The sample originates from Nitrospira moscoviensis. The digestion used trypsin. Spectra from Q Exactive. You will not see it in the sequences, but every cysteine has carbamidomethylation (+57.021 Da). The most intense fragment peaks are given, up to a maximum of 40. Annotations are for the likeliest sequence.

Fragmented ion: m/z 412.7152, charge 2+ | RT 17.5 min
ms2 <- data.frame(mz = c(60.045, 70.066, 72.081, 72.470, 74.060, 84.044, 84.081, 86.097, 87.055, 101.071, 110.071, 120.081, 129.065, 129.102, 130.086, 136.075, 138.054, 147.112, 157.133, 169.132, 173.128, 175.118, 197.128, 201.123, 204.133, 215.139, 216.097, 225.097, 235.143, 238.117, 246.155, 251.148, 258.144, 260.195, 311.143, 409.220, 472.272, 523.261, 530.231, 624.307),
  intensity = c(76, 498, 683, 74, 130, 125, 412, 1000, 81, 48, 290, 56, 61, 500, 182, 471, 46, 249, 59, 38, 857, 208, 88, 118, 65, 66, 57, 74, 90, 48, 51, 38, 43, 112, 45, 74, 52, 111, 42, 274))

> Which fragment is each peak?
y_1: 175.118
y_2: 246.155
y_3: 409.220
y_4: 523.261
y_5: 624.307
b_2: 201.123
a_1: 60.045
a_2: 173.128
int. LT-H2O: 197.128
int. LT: 215.139
int. TN: 216.097
imm(T): 74.060
imm(L/I): 86.097
imm(N): 87.055
imm(Y): 136.075

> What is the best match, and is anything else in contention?
SLTNYAR
Probability: 99%
Other candidates: n/a